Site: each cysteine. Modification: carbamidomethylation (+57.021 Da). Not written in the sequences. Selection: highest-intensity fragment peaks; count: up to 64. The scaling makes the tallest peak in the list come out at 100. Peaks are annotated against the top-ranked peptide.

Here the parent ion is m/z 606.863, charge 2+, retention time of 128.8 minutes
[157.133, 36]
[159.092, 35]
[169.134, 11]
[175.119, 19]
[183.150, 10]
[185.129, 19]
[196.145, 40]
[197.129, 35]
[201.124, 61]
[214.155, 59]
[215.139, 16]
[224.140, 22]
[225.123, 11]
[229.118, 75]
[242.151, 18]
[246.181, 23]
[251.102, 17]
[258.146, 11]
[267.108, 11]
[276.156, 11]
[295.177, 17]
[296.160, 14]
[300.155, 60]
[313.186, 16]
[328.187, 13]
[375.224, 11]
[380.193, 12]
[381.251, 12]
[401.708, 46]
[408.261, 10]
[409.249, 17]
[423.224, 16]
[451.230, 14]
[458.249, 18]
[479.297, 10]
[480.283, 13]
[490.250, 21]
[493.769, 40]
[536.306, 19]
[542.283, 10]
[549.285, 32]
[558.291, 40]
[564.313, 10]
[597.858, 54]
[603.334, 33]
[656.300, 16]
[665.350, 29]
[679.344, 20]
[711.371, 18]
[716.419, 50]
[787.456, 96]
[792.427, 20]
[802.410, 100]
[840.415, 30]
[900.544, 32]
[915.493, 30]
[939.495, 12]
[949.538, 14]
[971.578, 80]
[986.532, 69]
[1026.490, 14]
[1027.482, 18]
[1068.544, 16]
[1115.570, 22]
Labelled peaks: 246.181 y2, 375.224 y3, 490.250 y4, 603.334 y5, 716.419 y6, 787.456 y7, 900.544 y8, 971.578 y9, 242.151 b2, 313.186 b3, 224.140 b2-H2O, 225.123 b2-NH3, 295.177 b3-H2O, 296.160 b3-NH3, 408.261 b4-H2O, 409.249 b4-NH3, 479.297 b5-H2O, 480.283 b5-NH3, 949.538 b9-H2O, 214.155 a2, 597.858 precursor-H2O++
Proposed peptide: QIALALLDEVK (confidence 0.99)
Theoretical neutral mass: 1211.7125 Da
Share of listed intensity explained: 35%
Protein: 5-methyltetrahydropteroyltriglutamate--homocysteine methyltransferase (metE, O67606)
Cleavage: one end was not made by the enzyme

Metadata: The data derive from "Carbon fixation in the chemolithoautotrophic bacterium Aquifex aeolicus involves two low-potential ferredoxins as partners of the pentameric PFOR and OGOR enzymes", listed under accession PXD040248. The origin of the sample is Aquifex aeolicus. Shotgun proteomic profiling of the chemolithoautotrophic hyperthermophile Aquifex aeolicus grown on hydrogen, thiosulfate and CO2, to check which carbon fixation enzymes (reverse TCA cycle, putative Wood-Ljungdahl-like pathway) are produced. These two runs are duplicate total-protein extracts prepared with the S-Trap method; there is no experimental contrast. Sample details: strain: VF5; material: cells; medium: SME mineral medium with thiosulfate under H2/CO2; time: late exponential phase; extract: total protein extract (5% SDS), S-Trap digestion. Enzyme: trypsin. Recorded with HCD fragmentation (instrument: Q Exactive).